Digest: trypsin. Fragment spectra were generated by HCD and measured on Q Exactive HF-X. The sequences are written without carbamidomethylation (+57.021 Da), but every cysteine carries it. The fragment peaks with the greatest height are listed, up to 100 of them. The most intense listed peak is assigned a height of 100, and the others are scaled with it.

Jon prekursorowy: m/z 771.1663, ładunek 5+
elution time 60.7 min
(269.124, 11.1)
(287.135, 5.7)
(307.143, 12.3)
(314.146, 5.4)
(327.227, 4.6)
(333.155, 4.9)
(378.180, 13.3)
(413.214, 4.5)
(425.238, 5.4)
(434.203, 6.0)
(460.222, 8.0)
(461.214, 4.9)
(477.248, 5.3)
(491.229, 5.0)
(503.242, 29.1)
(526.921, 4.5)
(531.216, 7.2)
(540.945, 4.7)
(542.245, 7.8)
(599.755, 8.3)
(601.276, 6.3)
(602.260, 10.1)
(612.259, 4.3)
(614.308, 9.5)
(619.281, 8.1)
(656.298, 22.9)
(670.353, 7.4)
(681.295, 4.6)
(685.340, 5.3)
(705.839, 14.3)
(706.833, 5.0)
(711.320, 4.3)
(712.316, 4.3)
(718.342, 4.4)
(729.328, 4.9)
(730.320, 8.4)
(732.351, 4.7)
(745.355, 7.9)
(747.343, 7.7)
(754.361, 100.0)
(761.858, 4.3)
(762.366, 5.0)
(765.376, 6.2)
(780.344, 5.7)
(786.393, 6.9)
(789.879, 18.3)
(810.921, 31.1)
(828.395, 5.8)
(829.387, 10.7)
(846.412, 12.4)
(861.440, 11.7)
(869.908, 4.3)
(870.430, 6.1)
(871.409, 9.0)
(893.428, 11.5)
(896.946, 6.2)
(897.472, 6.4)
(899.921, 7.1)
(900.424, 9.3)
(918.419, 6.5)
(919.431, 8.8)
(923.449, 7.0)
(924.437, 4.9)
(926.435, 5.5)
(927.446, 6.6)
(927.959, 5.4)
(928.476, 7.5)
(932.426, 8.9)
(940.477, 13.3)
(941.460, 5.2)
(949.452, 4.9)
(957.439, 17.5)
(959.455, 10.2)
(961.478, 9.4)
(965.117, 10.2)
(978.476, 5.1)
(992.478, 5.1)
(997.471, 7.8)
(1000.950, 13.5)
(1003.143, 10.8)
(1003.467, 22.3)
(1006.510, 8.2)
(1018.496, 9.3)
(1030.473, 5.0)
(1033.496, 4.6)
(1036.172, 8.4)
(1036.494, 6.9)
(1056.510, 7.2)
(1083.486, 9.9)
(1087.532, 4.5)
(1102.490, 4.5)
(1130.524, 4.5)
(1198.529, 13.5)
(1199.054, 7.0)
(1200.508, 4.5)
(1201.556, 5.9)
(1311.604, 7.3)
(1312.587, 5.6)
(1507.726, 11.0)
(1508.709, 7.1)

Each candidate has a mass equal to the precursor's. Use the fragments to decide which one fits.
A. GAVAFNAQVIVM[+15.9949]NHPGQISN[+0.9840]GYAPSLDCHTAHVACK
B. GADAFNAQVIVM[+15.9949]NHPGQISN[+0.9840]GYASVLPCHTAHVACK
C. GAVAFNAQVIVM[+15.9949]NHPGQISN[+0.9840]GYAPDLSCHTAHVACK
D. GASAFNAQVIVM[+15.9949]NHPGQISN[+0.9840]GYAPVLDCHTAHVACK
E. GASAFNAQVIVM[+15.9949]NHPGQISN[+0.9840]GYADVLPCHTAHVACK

D, peptide GASAFNAQVIVM[+15.9949]NHPGQISN[+0.9840]GYAPVLDCHTAHVACK. Matching b and y ions: 15 for A, 11 for B, 11 for C, 29 for D and 26 for E.

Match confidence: fairly confident, 95%
Identified fragments: b4-H2O = 269.124, b4 = 287.135, y2 = 307.143, int NAQ = 314.146, int AFN = 333.155, y3 = 378.180, int NAQV = 413.214, int PVLD = 425.238, b5 = 434.203, y4-NH3 = 460.222, int FNAQ = 461.214, y4 = 477.248, y13^3 = 503.242, y14^3 = 526.921, b6-NH3 = 531.216, y9^2 = 542.245, y10^2 = 599.755, b7-H2O = 601.276, b7-NH3 = 602.260, y5 = 614.308, b7 = 619.281, y11^2 = 656.298, y6 = 685.340, y12^2 = 705.839, b8-H2O = 729.328, b8-NH3 = 730.320, y13-H2O^2 = 745.355, b8 = 747.343, y13^2 = 754.361, y7 = 786.393, y14^2 = 789.879, b9-H2O = 828.395, b9-NH3 = 829.387, b9 = 846.412, b17^2 = 869.908, y15^2 = 871.409, y16^2 = 899.921, y16^2 13C = 900.424, y8 = 923.449, y17^2 = 957.439, y26^3 = 965.117, y18^2 = 1000.950, b20-H2O^2 = 1018.496, y9 = 1083.486, y11 = 1311.604, y13 = 1507.726